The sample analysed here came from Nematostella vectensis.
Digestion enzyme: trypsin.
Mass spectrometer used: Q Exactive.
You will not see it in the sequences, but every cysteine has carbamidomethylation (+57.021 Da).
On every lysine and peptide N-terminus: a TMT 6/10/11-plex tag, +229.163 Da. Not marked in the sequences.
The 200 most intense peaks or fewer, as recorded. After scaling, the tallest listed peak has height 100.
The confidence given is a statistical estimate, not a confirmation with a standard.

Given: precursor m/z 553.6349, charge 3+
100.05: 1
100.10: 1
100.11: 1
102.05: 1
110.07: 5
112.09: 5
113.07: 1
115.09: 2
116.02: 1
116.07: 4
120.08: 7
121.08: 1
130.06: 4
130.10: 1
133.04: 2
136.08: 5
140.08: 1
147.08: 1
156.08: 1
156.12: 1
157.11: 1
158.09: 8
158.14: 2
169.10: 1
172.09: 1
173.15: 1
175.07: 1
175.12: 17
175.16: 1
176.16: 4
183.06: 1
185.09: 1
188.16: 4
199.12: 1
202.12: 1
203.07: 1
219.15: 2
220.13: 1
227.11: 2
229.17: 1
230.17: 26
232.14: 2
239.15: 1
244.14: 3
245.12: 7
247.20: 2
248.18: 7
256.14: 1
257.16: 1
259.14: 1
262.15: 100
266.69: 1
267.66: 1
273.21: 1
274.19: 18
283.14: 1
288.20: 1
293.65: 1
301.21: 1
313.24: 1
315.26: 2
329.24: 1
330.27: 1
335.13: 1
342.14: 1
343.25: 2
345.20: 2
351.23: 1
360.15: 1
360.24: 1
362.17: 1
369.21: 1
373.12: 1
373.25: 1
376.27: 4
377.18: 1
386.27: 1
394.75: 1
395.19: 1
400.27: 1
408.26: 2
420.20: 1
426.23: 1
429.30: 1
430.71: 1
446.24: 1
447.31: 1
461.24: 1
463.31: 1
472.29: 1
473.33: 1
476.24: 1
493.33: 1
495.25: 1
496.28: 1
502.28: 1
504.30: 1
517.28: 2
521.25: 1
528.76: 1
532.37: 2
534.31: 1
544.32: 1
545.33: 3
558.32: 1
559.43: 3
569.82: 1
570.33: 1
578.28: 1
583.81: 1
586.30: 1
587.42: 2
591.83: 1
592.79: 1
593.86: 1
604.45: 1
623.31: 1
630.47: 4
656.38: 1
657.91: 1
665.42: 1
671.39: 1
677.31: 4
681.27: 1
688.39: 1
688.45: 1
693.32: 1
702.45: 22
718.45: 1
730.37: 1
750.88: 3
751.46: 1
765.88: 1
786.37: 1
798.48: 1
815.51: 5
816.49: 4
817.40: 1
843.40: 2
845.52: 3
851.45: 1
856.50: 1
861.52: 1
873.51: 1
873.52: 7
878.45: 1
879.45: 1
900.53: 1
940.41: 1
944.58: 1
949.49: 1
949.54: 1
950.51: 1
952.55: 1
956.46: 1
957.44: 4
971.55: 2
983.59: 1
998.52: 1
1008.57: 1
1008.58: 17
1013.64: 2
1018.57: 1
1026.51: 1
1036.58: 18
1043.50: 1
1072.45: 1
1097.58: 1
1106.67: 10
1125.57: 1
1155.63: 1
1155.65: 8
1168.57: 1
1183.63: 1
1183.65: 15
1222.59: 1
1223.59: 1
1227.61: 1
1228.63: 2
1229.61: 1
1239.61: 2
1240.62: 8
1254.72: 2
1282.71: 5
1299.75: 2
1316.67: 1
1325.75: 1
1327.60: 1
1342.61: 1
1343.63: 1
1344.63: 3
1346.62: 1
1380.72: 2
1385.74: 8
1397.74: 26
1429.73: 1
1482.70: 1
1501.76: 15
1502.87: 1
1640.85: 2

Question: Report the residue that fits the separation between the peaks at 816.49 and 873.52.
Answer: Observed 57.03, residue mass 57.02, matched to glycine (G).

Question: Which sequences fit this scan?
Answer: KDNGYFVDSR
Estimated confidence: 99%

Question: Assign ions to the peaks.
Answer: {"175.12": "y(1)+", "262.15": "y(2)+", "377.18": "y(3)+", "476.24": "y(4)+", "623.31": "y(5)+", "786.37": "y(6)+", "843.40": "y(7)+", "957.44": "y(8)+", "587.42": "b(1)+", "702.45": "b(2)+", "816.49": "b(3)+", "873.52": "b(4)+", "1036.58": "b(5)+", "1183.65": "b(6)+", "1282.71": "b(7)+", "1397.74": "b(8)+", "157.11": "y(1)-H2O+", "158.09": "y(1)-NH3+", "244.14": "y(2)-H2O+", "245.12": "y(2)-NH3+", "360.15": "y(3)-NH3+", "940.41": "y(8)-NH3+", "798.48": "b(3)-H2O+", "1018.57": "b(5)-H2O+", "583.81": "b(6)-NH3++", "1380.72": "b(8)-NH3+", "559.43": "a(1)+", "845.52": "a(4)+", "1008.58": "a(5)+", "1155.65": "a(6)+", "1254.72": "a(7)+", "175.07": "internal-DS-CO", "203.07": "internal-DS", "335.13": "internal-NGY", "362.17": "internal-FVD", "112.09": "imm(R-NH3)", "120.08": "imm(F)", "136.08": "imm(Y)", "230.17": "intact tag", "121.08": "imm(F) M+1"}